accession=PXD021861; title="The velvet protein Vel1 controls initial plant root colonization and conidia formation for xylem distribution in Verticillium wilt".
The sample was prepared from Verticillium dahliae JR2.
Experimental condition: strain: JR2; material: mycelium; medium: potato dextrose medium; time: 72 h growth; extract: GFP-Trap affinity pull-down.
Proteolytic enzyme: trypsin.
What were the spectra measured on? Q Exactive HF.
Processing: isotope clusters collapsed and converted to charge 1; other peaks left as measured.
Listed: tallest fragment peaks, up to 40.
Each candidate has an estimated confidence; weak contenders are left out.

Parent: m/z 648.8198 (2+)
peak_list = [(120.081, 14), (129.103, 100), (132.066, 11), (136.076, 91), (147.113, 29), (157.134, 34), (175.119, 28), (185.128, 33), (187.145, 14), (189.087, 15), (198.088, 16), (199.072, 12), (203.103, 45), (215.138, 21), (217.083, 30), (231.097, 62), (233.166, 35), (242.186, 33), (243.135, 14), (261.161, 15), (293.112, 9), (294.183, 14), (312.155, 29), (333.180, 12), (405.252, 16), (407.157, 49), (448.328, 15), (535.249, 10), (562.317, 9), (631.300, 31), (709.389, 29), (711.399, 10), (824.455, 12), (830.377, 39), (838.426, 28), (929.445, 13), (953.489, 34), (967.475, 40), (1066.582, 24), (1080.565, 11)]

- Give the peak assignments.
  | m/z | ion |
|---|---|
| 147.113 | y1 |
| 333.180 | y3 |
| 562.317 | y5 |
| 709.389 | y6 |
| 838.426 | y7 |
| 967.475 | y8 |
| 1080.565 | y9 |
| 217.083 | b2 |
| 129.103 | y1-H2O |
| 199.072 | b2-H2O |
| 312.155 | b3-H2O |
| 189.087 | a2 |
| 120.081 | imm(F) |

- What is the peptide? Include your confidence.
  DTLEEFKTADK [high]

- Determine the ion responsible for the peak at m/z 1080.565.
  m/z 1080.565 is due to y9, that is, the last 9 residues (LEEFKTADK), charge 1+.

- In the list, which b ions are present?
  b2.

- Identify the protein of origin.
  Protein disulfide-isomerase (VDGE_03047, A0A444RQ49), residues 196 to 206; number of other genes with the same peptide: 1.